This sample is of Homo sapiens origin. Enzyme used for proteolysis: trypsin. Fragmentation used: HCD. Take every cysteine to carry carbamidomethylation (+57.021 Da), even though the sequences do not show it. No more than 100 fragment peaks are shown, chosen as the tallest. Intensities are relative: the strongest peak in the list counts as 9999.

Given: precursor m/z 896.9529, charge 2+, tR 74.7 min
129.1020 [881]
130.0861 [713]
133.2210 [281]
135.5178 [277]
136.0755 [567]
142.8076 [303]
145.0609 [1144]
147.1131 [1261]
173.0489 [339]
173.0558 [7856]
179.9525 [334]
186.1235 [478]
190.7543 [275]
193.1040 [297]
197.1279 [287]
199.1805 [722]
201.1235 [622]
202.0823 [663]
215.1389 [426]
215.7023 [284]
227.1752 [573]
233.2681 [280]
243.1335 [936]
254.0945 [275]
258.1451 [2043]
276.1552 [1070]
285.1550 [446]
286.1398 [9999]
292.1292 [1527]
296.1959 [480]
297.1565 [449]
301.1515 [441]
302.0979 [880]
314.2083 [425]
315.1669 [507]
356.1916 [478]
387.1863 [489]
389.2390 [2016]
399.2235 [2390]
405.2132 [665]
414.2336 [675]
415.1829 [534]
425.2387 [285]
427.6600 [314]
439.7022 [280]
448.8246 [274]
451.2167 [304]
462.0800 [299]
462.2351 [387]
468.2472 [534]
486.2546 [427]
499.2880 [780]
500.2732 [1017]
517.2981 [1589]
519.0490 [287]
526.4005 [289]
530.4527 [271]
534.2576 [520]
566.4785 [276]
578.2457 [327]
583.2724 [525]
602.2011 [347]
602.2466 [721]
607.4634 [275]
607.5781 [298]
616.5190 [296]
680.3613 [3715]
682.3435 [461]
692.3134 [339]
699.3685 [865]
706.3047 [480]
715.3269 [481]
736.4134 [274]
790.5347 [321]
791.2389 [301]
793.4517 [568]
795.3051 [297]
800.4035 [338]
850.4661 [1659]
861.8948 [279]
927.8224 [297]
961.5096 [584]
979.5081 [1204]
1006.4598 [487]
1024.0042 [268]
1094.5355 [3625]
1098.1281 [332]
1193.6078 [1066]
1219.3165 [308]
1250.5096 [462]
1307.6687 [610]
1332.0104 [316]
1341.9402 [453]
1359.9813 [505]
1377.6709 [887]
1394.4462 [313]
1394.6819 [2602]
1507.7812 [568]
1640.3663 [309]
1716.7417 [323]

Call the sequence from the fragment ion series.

Precursor m/z 896.9529, charge 2+, neutral mass 1791.891 Da.

The y series is read from the C-terminus and starts from water plus a proton (19.018):
y1 147.1131: +128.0953 = K
y2 276.1552: +129.0421 = E
y3 389.2390: +113.0838 = L/I
y4 517.2981: +128.0591 = Q
y5 680.3613: +163.0632 = Y
y6 793.4517: +113.0904 = L/I
y7 850.4661: +57.0144 = G
y8 979.5081: +129.0420 = E
y9 1094.5355: +115.0274 = D
y10 1193.6078: +99.0723 = V
y12 1394.6819: +201.0741 = possibly N + S (order not shown)
Step from the final y ion to the whole peptide (MH+): 398.22 = an unassigned stretch

For the b series, read from the N-terminus and start from a proton (1.007):
b ion 173.0558: +172.0485 = possibly D + G (order not shown)
b ion 286.1398: +113.0840 = L/I
b ion 399.2235: +113.0837 = L/I
b ion 486.2546: +87.0311 = S
b ion 699.3685: +213.1139 = possibly G + R, or N + V (order not shown)

From b 486.2546, y 1193.6078 and the neutral mass: 114.04 = N

So far the sequence reads <gap 172.0485>LLSNVDEGLYQLEK, with masses in place of the unread parts. Mass does not tell L from I, so L stands for either.

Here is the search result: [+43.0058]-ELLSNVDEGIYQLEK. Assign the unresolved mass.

[+43.0058]-E accounts for the 172.0485 gap (calc. 172.048).
Whole peptide: calculated 1791.889 Da, measured 1791.891.

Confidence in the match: secure, 99%
Peak annotations: 147.11 = y1; 276.16 = y2; 389.24 = y3; 517.30 = y4; 680.36 = y5; 793.45 = y6; 850.47 = y7; 979.51 = y8; 1094.54 = y9; 1193.61 = y10; 1394.68 = y12; 173.06 = b1; 286.14 = b2; 399.22 = b3; 486.25 = b4; 699.37 = b6; 129.10 = y1-H2O; 130.09 = y1-NH3; 499.29 = y4-H2O; 500.27 = y4-NH3; 468.25 = b4-H2O; 583.27 = b5-NH3; 682.34 = b6-NH3; 145.06 = a1; 258.15 = a2; 199.18 = int LL-CO; 201.12 = int LS; 202.08 = int SN; 215.14 = int LE-CO; 227.18 = int LL; 243.13 = int LE; 292.13 = int YQ; 296.20 = int LLS-H2O; 297.16 = int LSN-H2O; 301.15 = int SNV; 302.10 = int DEG; 314.21 = int LLS; 315.17 = int LSN; 405.21 = int IYQ; 414.23 = int LSNV; 415.18 = int DEGI; 462.24 = int GIYQ; 534.26 = int YQLE; 136.08 = Y immonium